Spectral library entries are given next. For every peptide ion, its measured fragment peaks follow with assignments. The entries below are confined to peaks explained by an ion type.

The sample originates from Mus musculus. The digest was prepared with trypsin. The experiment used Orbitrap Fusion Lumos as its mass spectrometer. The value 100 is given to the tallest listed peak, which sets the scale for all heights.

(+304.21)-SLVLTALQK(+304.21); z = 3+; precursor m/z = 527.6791
```text
(889.566, 9) <b6>
(871.556, 14) <b6-H2O>
(864.546, 3) <y5>
(818.530, 19) <b5>
(800.519, 49) <b5-H2O>
(763.499, 5) <y4>
(717.482, 37) <b4>
(692.462, 16) <y3>
(689.488, 2) <a4>
(675.435, 2) <y3-NH3>
(604.398, 100) <b3>
(579.378, 42) <y2>
(576.404, 7) <a3>
(562.351, 31) <y2-NH3>
(561.367, 14) <y2-H2O>
(505.330, 50) <b2>
(487.320, 4) <b2-H2O>
(477.335, 4) <a2>
(451.320, 60) <y1>
(392.246, 11) <b1>
(305.214, 9) <tag ion>
(242.150, 2) <int. LQ>
(226.163, 2) <y1++>
(215.139, 2) <int. LT>
(197.128, 13) <int. LT-H2O>
(185.128, 1) <int. AL>
(173.092, 2) <int. TA>
(157.133, 3) <int. AL-CO>
(145.097, 2) <int. TA-CO>
```
Confidence: 99%

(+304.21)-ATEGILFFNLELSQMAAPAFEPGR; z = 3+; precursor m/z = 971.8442
```text
(1503.718, 7) <y14>
(1410.791, 24) <b10>
(1374.678, 9) <y13>
(1297.704, 11) <b9>
(1261.595, 19) <y12>
(1183.664, 13) <b8>
(1174.563, 9) <y11>
(1157.535, 4) <y11-NH3>
(1046.506, 17) <y10>
(1036.597, 50) <b7>
(1004.492, 5) <y18-NH3++>
(915.466, 28) <y9>
(889.529, 100) <b6>
(844.430, 20) <y8>
(776.446, 85) <b5>
(773.392, 57) <y7>
(748.450, 15) <a5>
(663.362, 34) <b4>
(606.341, 9) <b3>
(605.304, 5) <y5>
(477.298, 5) <b2>
(458.235, 5) <y4>
(445.207, 9) <int. PAFE>
(409.186, 6) <int. FFN>
(376.251, 11) <b1>
(357.176, 4) <int. NLE>
(329.192, 46) <y3>
(329.178, 5) <int. LSQ>
(316.165, 4) <int. PAF>
(312.166, 15) <y3-NH3>
(305.214, 13) <tag ion>
(262.118, 8) <int. FN>
(243.133, 7) <int. LE>
(228.134, 7) <int. NL>
(216.097, 7) <int. SQ>
(200.139, 6) <int. NL-CO>
(175.119, 14) <y1>
(169.097, 9) <int. AP>
(120.080, 36) <imm. F>
```
Confidence: 99%

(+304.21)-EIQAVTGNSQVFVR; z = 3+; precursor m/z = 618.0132
```text
(1177.629, 11) <y11>
(1160.608, 4) <y11-NH3>
(1106.593, 13) <y10>
(1007.524, 86) <y9>
(990.500, 16) <y9-NH3>
(946.551, 6) <b6>
(906.477, 54) <y8>
(889.453, 14) <y8-NH3>
(849.456, 18) <y7>
(845.503, 12) <b5>
(746.436, 83) <b4>
(735.414, 18) <y6>
(729.409, 4) <b4-NH3>
(718.441, 9) <a4>
(675.399, 100) <b3>
(648.382, 11) <y5>
(647.404, 8) <a3>
(631.356, 5) <y5-NH3>
(547.340, 84) <b2>
(529.330, 5) <b2-H2O>
(520.323, 16) <y4>
(519.345, 11) <a2>
(434.256, 88) <b1>
(421.255, 17) <y3>
(406.262, 11) <a1>
(404.229, 5) <y3-NH3>
(360.151, 4) <int. TGNS>
(305.214, 17) <tag ion>
(273.119, 4) <int. TGN>
(257.160, 5) <y2-NH3>
(247.144, 4) <int. VF>
(242.149, 4) <int. IQ>
(219.149, 4) <int. VF-CO>
(216.098, 4) <int. SQ>
(202.082, 4) <int. NS>
(201.123, 6) <int. VT>
(175.119, 27) <y1>
(158.092, 4) <y1-NH3>
(120.081, 17) <imm. F>
```
Confidence: 99%

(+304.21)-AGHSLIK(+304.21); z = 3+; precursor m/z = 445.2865
```text
(764.518, 6) <y4>
(677.486, 6) <y3>
(657.363, 29) <b4>
(639.352, 33) <b4-H2O>
(629.368, 15) <a4>
(570.331, 31) <b3>
(564.403, 27) <y2>
(542.336, 20) <a3>
(451.319, 44) <y1>
(433.272, 100) <b2>
(405.277, 14) <a2>
(376.722, 2) <b5-H2O++>
(305.214, 29) <tag ion>
(225.098, 2) <int. HS>
(110.071, 44) <imm. H>
```
Confidence: 99%